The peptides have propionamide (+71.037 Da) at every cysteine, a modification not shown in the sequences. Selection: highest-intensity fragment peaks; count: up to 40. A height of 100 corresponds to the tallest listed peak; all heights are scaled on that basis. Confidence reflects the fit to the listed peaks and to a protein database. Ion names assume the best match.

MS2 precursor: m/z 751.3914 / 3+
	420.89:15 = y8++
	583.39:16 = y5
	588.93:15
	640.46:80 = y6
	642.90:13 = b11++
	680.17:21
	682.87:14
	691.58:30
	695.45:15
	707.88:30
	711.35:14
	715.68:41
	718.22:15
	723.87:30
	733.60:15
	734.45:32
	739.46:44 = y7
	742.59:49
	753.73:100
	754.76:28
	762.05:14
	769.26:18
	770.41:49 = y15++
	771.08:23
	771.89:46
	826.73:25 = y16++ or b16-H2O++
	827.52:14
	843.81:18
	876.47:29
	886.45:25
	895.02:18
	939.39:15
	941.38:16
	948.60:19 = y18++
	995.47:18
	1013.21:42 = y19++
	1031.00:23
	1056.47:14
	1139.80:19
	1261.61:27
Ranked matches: {"NLEDELEKEALAGTVGIGHTR": "99%"}
PTMs: none | Bond coverage: 8 of 20 | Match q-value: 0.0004

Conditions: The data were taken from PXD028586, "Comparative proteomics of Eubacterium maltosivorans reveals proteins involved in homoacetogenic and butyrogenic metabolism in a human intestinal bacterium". This one is from Eubacterium maltosivorans. Experimental condition: material: cells; time: late exponential phase. Protease for the digest: trypsin. Instrument: LTQ Orbitrap; fragmentation: CID. MS2 resolution: low (0.5 m/z tolerance).